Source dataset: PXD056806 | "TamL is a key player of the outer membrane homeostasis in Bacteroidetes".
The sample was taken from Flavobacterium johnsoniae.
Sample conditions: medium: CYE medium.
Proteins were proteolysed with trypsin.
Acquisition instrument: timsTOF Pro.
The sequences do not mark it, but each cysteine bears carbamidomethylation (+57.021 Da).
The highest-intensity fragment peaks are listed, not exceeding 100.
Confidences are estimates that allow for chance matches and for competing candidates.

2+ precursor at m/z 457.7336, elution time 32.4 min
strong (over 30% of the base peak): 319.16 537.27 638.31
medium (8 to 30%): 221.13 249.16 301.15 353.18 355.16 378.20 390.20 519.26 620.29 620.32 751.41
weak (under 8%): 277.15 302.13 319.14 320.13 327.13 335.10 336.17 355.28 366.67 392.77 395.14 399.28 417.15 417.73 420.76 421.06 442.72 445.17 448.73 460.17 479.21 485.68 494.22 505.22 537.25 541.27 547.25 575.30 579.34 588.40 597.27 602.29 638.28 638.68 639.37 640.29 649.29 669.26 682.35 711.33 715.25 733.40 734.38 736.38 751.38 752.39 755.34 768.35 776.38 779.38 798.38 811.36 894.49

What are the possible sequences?
YITFAN(deam)GK
Probability: 95%
Close rivals: none found

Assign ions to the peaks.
{"a2": 249.16, "b2": 277.15, "y3-H2O": 301.15, "y3-NH3": 302.13, "y3": 319.16, "b3": 378.20, "y4": 390.20, "precursor-H2O^2": 448.73, "y5": 537.27, "y6-H2O": 620.29, "y6": 638.31, "b6": 711.33, "y7-H2O": 733.40, "y7-NH3": 734.38, "y7": 751.41, "b7": 768.35}

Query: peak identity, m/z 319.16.
Identity of m/z 319.16: y3 - the last 3 residues (NGK), charge 1+.